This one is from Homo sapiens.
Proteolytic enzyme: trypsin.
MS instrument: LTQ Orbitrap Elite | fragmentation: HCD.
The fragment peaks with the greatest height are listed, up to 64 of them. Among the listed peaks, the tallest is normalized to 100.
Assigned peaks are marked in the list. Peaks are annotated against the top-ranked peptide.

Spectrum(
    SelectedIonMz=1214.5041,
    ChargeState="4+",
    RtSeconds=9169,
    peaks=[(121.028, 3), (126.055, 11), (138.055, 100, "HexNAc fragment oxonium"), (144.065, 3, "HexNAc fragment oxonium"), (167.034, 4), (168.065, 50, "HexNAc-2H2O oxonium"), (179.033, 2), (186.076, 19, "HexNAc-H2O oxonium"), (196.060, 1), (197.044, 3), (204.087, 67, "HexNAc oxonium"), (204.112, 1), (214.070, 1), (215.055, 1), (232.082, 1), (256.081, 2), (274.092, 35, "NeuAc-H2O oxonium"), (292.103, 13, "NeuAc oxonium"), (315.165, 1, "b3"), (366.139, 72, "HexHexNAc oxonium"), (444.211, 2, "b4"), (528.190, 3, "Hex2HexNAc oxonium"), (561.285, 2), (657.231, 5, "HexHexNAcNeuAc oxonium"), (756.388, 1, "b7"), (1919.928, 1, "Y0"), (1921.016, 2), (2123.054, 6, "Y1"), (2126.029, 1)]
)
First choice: SVQEIQATFFYFTPN[Glycan:HexNAc6Hex7NeuAc2]K, probability 90%
PTMs: an N-glycan of composition HexNAc6Hex7NeuAc2 on N15; Monoisotopic mass: 4853.9834 Da; Intensity explained: 91%; Backbone bonds with an ion: 3 of 15; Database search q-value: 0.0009; Measured neutral mass: 4853.987 Da